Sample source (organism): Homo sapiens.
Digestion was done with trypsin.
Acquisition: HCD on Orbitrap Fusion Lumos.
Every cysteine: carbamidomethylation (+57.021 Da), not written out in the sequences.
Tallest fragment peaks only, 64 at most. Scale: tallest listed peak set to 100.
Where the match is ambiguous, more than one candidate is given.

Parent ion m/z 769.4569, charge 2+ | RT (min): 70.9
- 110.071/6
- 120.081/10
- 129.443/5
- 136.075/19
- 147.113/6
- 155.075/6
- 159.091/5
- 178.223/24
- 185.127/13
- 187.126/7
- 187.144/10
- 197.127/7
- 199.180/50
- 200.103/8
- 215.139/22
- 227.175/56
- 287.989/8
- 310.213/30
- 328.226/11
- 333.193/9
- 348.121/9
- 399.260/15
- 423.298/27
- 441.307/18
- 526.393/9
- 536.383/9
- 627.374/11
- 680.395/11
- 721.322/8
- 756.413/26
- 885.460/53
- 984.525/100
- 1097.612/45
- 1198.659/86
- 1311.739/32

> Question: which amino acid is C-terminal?
Arginine, written R.

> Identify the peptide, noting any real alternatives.
ILITIVEEVETLR[Label:13C(6)15N(4)] (firm, 99%)

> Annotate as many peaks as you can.
185.127 y1
399.260 y3
627.374 y5
756.413 y6
885.460 y7
984.525 y8
1097.612 y9
1198.659 y10
1311.739 y11
227.175 b2
441.307 b4
423.298 b4-H2O
536.383 b5-H2O
199.180 a2
187.144 internal IT-CO
197.127 internal IT-H2O
215.139 internal IT
310.213 internal LIT-H2O
328.226 internal LIT

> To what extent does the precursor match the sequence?
The calculated m/z equals 769.4574; accordingly, the error equals -0.6 ppm.